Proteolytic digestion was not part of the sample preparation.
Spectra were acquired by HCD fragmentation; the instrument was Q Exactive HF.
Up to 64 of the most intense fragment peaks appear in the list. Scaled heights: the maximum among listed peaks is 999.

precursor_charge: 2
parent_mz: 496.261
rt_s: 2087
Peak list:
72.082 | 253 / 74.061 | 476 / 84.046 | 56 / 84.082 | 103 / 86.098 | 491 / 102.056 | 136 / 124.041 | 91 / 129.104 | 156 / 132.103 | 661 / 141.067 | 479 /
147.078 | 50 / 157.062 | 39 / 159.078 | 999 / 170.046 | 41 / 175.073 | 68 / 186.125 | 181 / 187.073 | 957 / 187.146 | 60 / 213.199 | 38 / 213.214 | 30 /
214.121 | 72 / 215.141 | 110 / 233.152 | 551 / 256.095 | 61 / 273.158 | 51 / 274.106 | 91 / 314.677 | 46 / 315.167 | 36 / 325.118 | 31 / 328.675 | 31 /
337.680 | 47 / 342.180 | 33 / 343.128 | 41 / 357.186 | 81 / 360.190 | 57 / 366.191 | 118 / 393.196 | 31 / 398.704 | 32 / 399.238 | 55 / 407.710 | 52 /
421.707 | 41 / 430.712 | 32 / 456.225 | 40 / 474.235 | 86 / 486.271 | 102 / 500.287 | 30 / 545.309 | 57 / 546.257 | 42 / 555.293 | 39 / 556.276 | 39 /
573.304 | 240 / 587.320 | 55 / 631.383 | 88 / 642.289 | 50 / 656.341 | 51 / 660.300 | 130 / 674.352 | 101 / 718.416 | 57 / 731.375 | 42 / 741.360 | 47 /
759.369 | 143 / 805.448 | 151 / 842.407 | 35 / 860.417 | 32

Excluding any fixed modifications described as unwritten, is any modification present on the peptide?
No reportable modification.

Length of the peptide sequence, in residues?
The peptide has 10 residues.

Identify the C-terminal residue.
L/I = leucine or isoleucine.

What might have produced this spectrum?
GESSGKNVTL
How sure: confident, 99%

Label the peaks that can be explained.
imm V (72.082); imm T (74.061); imm E-H2O (84.046); imm K-NH3 (84.082); imm L/I (86.098); imm E (102.056); y1 (132.103); int SS-CO (147.078); int SS-H2O (157.062); a2 (159.078); int SS (175.073); int GK (186.125); b2 (187.073); int NV (214.121); y2-H2O (215.141); y2 (233.152); b3-H2O (256.095); int SGK (273.158); b3 (274.106); int NVT (315.167); b4-H2O (343.128); int SSGK (360.190); int GKNV (399.238); b9-H2O^2 (421.707); b9^2 (430.712); b6 (546.257); y6 (631.383); b7-H2O (642.289); b7 (660.300); y7 (718.416); a8 (731.375); b8-H2O (741.360); b8 (759.369); y8 (805.448); b9-H2O (842.407); b9 (860.417)

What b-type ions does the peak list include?
b2, b3, b6, b7, b8 and b9.

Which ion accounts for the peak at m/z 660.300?
At m/z 660.300 the ion is b7, which denotes the first 7 residues (GESSGKN), charge 1+.

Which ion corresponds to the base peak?
The peak at m/z 159.078 is the ion a2, which here means the first 2 residues (GE), charge 1+, minus CO.